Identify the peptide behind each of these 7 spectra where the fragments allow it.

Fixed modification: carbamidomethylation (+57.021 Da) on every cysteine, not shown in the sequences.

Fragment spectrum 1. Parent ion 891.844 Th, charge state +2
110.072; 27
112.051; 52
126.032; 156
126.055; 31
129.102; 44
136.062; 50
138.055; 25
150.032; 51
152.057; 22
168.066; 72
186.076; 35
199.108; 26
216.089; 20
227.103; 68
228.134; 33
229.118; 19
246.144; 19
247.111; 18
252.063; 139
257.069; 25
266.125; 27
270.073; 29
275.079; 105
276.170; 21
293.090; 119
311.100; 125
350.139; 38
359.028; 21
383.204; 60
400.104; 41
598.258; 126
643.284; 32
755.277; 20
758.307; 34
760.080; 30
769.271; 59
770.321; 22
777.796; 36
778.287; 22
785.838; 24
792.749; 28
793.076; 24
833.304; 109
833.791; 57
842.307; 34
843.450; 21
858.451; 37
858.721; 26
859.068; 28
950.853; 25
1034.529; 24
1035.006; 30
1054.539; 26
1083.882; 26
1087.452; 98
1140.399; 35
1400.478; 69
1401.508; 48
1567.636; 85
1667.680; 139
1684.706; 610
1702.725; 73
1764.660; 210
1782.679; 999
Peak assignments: [(246.144, "y2"), (383.204, "y3"), (643.284, "y5"), (758.307, "y6"), (1087.452, "y9"), (1140.399, "b10"), (1400.478, "b12"), (769.271, "b13 2+"), (833.304, "b14 2+"), (228.134, "y2-H2O"), (229.118, "y2-NH3"), (598.258, "b6-H3PO4"), (1567.636, "b14-H3PO4"), (1782.679, "precursor"), (110.072, "H immonium")]
Rank 1: DAGRES(+79.97)PTMDMEHQV (very strong)
Molecular formula: C67H108N21O30PS2
Calculated mass: 1781.6750 Da
From protein: ADAM10 endopeptidase (A0A913XV00)
Taxon: Exaiptasia diaphana
Observed mass: 1781.673 Da

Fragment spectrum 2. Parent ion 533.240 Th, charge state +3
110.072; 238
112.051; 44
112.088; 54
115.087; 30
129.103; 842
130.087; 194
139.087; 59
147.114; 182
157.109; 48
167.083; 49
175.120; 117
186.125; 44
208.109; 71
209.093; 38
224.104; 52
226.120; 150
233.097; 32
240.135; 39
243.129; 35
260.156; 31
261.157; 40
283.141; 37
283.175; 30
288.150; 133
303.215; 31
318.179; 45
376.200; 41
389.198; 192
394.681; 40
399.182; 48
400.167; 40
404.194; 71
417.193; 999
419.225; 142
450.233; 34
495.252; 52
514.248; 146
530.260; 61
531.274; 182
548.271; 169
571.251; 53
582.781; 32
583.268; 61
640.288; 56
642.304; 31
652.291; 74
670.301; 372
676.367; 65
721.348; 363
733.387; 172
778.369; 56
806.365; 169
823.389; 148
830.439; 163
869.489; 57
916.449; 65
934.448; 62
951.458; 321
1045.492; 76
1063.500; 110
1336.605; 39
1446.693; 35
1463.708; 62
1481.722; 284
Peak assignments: [(147.114, "y1"), (261.157, "y2"), (318.179, "y3"), (419.225, "y4"), (548.271, "y5"), (676.367, "y6"), (733.387, "y7"), (830.439, "y8"), (288.150, "b2"), (417.193, "b3"), (514.248, "b4"), (129.103, "y1-H2O"), (130.087, "y1-NH3"), (530.260, "y5-H2O"), (450.233, "y9-H3PO4 2+"), (399.182, "b3-H2O"), (400.167, "b3-NH3"), (583.268, "b5-H2O"), (670.301, "b6-H3PO4"), (260.156, "a2"), (389.198, "a3"), (186.125, "internal GK"), (283.175, "internal PGK"), (112.088, "R-NH3 immonium")]
Rank 1: RMEPSS(+79.97)PGKETGNK (strong)
Molecular formula: C61H105N20O26PS
Calculated mass: 1596.6967 Da
From protein: Uncharacterized protein (A0A913YDW3)
Taxon: Exaiptasia diaphana
Observed mass: 1596.698 Da

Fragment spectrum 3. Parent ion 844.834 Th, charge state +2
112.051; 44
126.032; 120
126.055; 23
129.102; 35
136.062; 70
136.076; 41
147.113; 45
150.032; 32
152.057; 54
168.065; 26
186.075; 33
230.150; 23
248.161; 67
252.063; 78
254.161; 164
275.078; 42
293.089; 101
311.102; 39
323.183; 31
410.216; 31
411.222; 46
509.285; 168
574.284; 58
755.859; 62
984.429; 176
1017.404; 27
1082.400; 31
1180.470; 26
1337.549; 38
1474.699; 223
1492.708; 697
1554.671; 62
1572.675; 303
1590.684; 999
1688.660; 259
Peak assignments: [(147.113, "y1"), (248.161, "y2"), (411.222, "y3"), (574.284, "y4"), (1082.400, "y8"), (254.161, "b2"), (129.102, "y1-H2O"), (230.150, "y2-H2O"), (984.429, "y8-H3PO4"), (1337.549, "y11-H3PO4"), (323.183, "b3-H2O"), (410.216, "b4-H3PO4"), (509.285, "b5-H3PO4"), (1017.404, "b9-H3PO4"), (1180.470, "b10-H3PO4"), (1688.660, "precursor"), (136.076, "Y immonium")]
Rank 1: RPSS(+79.97)VPS(+79.97)EDYYTK (weak); alternatively RPS(+79.97)SVPS(+79.97)EDYYTK (weak)
The peaks do not settle the modification site.
Observed mass: 1687.653 Da

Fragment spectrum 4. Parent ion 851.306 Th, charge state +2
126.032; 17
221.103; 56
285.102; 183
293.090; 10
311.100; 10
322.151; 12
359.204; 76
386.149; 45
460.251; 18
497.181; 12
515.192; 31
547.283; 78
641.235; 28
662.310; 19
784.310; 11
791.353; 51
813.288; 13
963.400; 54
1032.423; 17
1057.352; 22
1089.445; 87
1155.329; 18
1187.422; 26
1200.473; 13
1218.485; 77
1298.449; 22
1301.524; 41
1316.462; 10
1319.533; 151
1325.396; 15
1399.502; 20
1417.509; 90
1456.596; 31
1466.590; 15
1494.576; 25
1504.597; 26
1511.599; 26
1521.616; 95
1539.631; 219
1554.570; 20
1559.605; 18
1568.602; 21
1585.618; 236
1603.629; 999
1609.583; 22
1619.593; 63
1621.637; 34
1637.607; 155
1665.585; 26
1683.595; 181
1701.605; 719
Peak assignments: [(359.204, "y3"), (460.251, "y4"), (547.283, "y5"), (662.310, "y6"), (791.353, "y7"), (963.400, "y9"), (1187.422, "y11"), (1316.462, "y12"), (1417.509, "y13"), (1554.570, "y14"), (285.102, "b2"), (386.149, "b3"), (515.192, "b4"), (1155.329, "b10"), (1032.423, "y10-H3PO4"), (1089.445, "y11-H3PO4"), (1218.485, "y12-H3PO4"), (1298.449, "y12-H2O"), (1319.533, "y13-H3PO4"), (1399.502, "y13-H2O"), (1456.596, "y14-H3PO4"), (221.103, "b2-CH4SO"), (322.151, "b3-CH4SO"), (497.181, "b4-H2O"), (641.235, "b6-H3PO4"), (813.288, "b8-H3PO4"), (1057.352, "b10-H3PO4"), (1325.396, "b12-H2O"), (1701.605, "precursor")]
Rank 1: M(+15.99)HTEGS(+79.97)GDEDSTPSR (very strong)
Molecular formula: C61H97N20O33PS
Calculated mass: 1700.5985 Da
From protein: C2H2-type domain-containing protein (A0A913XQH9)
Taxon: Exaiptasia diaphana
Observed mass: 1700.597 Da

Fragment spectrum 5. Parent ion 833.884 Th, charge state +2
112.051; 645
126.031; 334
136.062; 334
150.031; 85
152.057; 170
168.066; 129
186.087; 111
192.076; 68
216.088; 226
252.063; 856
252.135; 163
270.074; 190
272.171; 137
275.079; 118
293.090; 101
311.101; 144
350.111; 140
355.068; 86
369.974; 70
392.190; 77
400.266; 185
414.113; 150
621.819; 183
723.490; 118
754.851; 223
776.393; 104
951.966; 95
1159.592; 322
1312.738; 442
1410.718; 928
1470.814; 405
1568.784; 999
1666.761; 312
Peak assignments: [(272.171, "y2"), (400.266, "y3"), (723.490, "y6"), (1159.592, "y10"), (754.851, "y13 2+"), (621.819, "y11-H3PO4 2+"), (1410.718, "y13-H3PO4"), (1666.761, "precursor"), (350.111, "internal PAT(+79.97)")]
Rank 1: SAPAT(+79.97)PDGS(+79.97)PIIKPR (strong)
Molecular formula: C66H113N19O27P2
Calculated mass: 1665.7529 Da
Observed mass: 1665.753 Da

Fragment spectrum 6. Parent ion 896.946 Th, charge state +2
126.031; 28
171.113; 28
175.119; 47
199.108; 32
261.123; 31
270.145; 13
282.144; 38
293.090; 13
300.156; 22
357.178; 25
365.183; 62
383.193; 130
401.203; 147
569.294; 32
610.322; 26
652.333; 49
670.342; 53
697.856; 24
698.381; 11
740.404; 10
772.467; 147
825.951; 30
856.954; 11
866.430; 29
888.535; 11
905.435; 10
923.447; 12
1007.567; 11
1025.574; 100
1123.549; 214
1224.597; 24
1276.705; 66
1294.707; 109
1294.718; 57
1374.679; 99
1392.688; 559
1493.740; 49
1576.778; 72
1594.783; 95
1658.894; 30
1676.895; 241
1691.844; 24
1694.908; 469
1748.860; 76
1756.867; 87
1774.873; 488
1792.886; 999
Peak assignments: [(175.119, "y1"), (772.467, "y7"), (1123.549, "y10"), (1224.597, "y11"), (1392.688, "y13"), (1493.740, "y14"), (1594.783, "y15"), (1691.844, "y16"), (199.108, "b2"), (300.156, "b3"), (401.203, "b4"), (569.294, "b6"), (670.342, "b7"), (1025.574, "y10-H3PO4"), (1294.707, "y13-H3PO4"), (1374.679, "y13-H2O"), (698.381, "y14-H3PO4 2+"), (1576.778, "y15-H2O"), (282.144, "b3-H2O"), (383.193, "b4-H2O"), (652.333, "b7-H2O"), (923.447, "b10-H3PO4"), (171.113, "a2"), (1792.886, "precursor"), (270.145, "internal TPA"), (357.178, "internal ATPS")]
Rank 1: TPTTPATPSS(+79.97)PTGTLKR (strong); alternatively TPTTPATPS(+79.97)SPTGTLKR (very weak)
The peaks do not settle the modification site.
Molecular formula: C73H126N21O29P
Calculated mass: 1791.8768 Da
From protein: Calponin-homology (CH) domain-containing protein (A0A913WQX3)
Taxon: Exaiptasia diaphana
Observed mass: 1791.877 Da

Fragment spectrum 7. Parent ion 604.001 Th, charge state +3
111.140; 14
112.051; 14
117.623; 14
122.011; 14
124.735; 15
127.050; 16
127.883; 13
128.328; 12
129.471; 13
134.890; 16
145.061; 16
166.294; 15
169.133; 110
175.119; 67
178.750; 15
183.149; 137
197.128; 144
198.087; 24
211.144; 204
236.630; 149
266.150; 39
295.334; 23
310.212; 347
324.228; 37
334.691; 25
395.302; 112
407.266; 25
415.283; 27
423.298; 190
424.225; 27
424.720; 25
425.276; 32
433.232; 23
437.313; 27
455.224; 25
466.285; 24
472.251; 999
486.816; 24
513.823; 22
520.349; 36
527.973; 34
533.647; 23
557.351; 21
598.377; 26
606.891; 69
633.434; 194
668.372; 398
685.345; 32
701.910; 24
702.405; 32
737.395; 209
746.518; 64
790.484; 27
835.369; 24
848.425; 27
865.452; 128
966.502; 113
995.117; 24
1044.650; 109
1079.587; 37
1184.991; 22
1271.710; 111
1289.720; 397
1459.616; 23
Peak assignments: [(175.119, "y1"), (472.251, "y4"), (236.630, "y4 2+"), (668.372, "y6"), (334.691, "y6 2+"), (835.369, "y7"), (211.144, "b2"), (310.212, "b3"), (423.298, "b4"), (520.349, "b5"), (633.434, "b6"), (746.518, "b7"), (455.224, "y4-NH3"), (737.395, "y7-H3PO4"), (865.452, "y8-H3PO4"), (433.232, "y8-H3PO4 2+"), (966.502, "y9-H3PO4"), (1079.587, "y10-H3PO4"), (1289.720, "y12-H3PO4"), (685.345, "y12-H2O 2+"), (701.910, "y13-H3PO4 2+"), (1044.650, "b10-H3PO4"), (183.149, "a2"), (395.302, "a4"), (169.133, "internal PV-CO"), (197.128, "internal PV"), (324.228, "internal IPI"), (407.266, "internal PVIP"), (425.276, "internal PILT"), (437.313, "internal IPIL")]
Rank 1: LPVIPILTQS(+79.97)PVPAER (very strong)
Molecular formula: C80H137N20O25P
Calculated mass: 1808.9801 Da
Observed mass: 1808.981 Da

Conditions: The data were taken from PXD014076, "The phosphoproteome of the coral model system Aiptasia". Taxonomy: Exaiptasia diaphana. Enzymatic digestion was performed using trypsin. Fragment peaks have been charge-reduced to 1+ wherever their charge could be determined.